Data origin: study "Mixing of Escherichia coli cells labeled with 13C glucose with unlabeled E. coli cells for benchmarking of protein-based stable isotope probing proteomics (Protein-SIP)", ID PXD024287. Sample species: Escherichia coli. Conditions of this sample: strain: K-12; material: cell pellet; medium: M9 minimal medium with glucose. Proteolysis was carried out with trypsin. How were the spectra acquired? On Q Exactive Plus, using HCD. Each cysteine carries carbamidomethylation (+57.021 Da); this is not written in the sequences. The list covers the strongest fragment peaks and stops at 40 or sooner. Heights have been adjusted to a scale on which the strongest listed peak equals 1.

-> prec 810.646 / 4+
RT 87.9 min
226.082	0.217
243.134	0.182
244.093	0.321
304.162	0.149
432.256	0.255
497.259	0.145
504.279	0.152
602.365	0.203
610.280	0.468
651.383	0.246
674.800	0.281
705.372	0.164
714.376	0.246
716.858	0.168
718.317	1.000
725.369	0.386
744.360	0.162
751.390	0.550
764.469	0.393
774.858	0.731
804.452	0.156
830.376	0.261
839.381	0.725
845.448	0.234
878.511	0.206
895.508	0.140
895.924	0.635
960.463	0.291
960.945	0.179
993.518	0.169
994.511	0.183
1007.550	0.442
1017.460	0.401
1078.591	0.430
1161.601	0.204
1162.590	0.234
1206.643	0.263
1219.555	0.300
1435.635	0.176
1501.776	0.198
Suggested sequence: SLSLHLLNEAQNELELSEGSDDNEGIKER (99%)
Bond coverage: 17 of 28
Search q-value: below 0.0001
Protein's organism: Escherichia coli
Residues whose order the peaks leave open: S1-L6, N12-E13, G19-D21, N23-E24, G25-I26, E28-R29
Fragment annotation:
226.082	0.217 [internal NE-H2O]
243.134	0.182 [internal EL]
244.093	0.321 [internal NE]
304.162	0.149 [y2]
432.256	0.255 [y3]
497.259	0.145 [?]
504.279	0.152 [b9++]
602.365	0.203 [y5]
610.280	0.468 [y11++]
651.383	0.246 [b6]
674.800	0.281 [y12++]
705.372	0.164 [?]
714.376	0.246 [y6-NH3]
716.858	0.168 [b13-NH3++]
718.317	1.000 [y13++]
725.369	0.386 [b13++]
744.360	0.162 [?]
751.390	0.550 [?]
764.469	0.393 [b7]
774.858	0.731 [y14++]
804.452	0.156 [?]
830.376	0.261 [y15-H2O++]
839.381	0.725 [y15++]
845.448	0.234 [y7]
878.511	0.206 [b8]
895.508	0.140 [?]
895.924	0.635 [y16++]
960.463	0.291 [y8]
960.945	0.179 [?]
993.518	0.169 [?]
994.511	0.183 [?]
1007.550	0.442 [b9]
1017.460	0.401 [y18++]
1078.591	0.430 [b10]
1161.601	0.204 [?]
1162.590	0.234 [?]
1206.643	0.263 [b11]
1219.555	0.300 [y11]
1435.635	0.176 [y13]
1501.776	0.198 [?]